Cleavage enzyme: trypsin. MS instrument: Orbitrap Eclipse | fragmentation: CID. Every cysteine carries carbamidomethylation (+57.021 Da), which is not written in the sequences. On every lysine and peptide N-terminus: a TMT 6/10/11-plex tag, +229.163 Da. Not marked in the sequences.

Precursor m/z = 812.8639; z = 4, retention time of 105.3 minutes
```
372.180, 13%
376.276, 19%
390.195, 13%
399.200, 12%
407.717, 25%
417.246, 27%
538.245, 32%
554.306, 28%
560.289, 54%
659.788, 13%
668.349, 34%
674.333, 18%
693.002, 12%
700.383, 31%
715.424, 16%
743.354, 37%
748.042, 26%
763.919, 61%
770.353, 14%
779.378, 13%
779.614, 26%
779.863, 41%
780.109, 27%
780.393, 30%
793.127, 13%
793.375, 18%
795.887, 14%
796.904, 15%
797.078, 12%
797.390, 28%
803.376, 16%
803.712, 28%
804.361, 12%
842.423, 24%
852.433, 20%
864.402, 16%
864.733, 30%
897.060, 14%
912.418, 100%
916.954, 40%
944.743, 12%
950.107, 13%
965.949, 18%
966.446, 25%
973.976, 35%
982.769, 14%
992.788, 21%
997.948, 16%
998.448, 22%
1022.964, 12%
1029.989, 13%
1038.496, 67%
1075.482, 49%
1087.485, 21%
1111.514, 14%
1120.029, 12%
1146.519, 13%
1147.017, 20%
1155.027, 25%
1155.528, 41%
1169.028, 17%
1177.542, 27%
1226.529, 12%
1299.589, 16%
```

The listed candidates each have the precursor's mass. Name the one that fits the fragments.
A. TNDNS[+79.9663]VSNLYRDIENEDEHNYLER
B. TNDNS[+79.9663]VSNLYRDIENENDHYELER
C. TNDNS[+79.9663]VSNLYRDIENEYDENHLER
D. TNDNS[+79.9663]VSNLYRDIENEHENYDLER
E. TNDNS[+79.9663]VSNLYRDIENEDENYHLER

Option C, TNDNS[+79.9663]VSNLYRDIENEYDENHLER.

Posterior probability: 0.95
Peak labels:
y6-H2O 2+	390.195
y6 2+	399.200
y3	417.246
y8 2+	538.245
y4	554.306
b3	560.289
y10 2+	659.788
y5	668.349
b4	674.333
b5-H3PO4	743.354
y18 3+	770.353
y6-H2O	779.378
b12-H3PO4 2+	795.887
y6	797.390
y19 3+	803.376
y19 3+ M+1	803.712
b6-H3PO4	842.423
b13-H3PO4 2+	852.433
y21 3+	897.060
y7	912.418
b14-H3PO4 2+	916.954
b21 3+	944.743
b14 2+	965.949
b14 2+ M+1	966.446
b15-H3PO4 2+	973.976
y15 2+	997.948
y15 2+ M+1	998.448
b15 2+	1022.964
b16-H3PO4 2+	1038.496
y8	1075.482
b16 2+	1087.485
y17 2+	1111.514
b17-H3PO4 2+	1120.029
y18-NH3 2+	1146.519
y18-NH3 2+ M+1	1147.017
y18 2+	1155.027
y18 2+ M+1	1155.528
b17 2+	1169.028
b18-H3PO4 2+	1177.542
b18 2+	1226.529